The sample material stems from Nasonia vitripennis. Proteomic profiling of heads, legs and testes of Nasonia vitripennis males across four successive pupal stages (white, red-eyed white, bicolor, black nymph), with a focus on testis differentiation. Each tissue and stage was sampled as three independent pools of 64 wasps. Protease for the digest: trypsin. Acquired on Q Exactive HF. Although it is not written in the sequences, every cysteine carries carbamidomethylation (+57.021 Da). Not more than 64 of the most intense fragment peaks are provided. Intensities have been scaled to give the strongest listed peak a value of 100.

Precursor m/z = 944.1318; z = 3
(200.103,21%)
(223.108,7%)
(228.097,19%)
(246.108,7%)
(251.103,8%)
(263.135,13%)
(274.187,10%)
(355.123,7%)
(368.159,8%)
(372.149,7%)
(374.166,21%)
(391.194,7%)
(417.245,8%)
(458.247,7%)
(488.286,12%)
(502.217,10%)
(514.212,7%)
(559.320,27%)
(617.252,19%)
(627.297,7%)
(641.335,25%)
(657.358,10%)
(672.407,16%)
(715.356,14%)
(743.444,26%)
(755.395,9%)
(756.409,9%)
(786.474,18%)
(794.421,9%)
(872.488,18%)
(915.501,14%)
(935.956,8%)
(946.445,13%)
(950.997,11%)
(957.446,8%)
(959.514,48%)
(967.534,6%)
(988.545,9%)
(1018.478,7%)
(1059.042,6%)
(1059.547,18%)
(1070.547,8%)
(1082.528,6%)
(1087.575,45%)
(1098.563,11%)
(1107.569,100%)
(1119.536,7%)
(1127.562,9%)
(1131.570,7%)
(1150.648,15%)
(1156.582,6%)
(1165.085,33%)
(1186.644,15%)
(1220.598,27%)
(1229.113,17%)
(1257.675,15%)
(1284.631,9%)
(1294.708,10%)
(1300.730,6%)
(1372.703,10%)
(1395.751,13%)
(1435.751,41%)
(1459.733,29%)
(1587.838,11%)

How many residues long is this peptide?
Residues: 27.

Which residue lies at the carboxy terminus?
R, arginine.

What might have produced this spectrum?
SSAQQDPSEAELKSDAVQSEAIAALER
Confidence: confident
Close rivals: n/a

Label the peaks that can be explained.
{"y(3) +LER": 417.245, "y(4) +A": 488.286, "y(5) +A": 559.320, "y(6) +I": 672.407, "y(7) +A": 743.444, "y(8) +E": 872.488, "y(9) +S": 959.514, "y(10) +Q": 1087.575, "y(11) +V": 1186.644, "y(12) +A": 1257.675, "y(13) +D": 1372.703, "y(14) +S": 1459.733, "y(15) +K": 1587.838, "y(15) 2+": 794.421, "y(17) 2+ +EL": 915.501, "y(18) 2+ +A": 950.997, "y(20) 2+ +SE": 1059.042, "y(21) 2+ +P": 1107.569, "y(22) 2+ +D": 1165.085, "y(23) 2+ +Q": 1229.113, "b(3) +SSA": 246.108, "b(4) +Q": 374.166, "b(5) +Q": 502.217, "b(6) +D": 617.252, "y(10)-NH3": 1070.547, "y(21)-H2O 2+": 1098.563, "y(22)-NH3 2+": 1156.582, "y(23)-NH3 2+": 1220.598, "y(24)-NH3 2+": 1284.631, "b(3)-H2O": 228.097, "internal-AQ": 200.103, "internal-QQD": 372.149, "internal-PSEAE": 514.212, "internal-PSEAEL": 627.297}

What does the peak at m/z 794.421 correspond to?
The identity of the m/z 794.421 peak is y(15) 2+: the last 15 residues (KSDAVQSEAIAALER), charge 2+.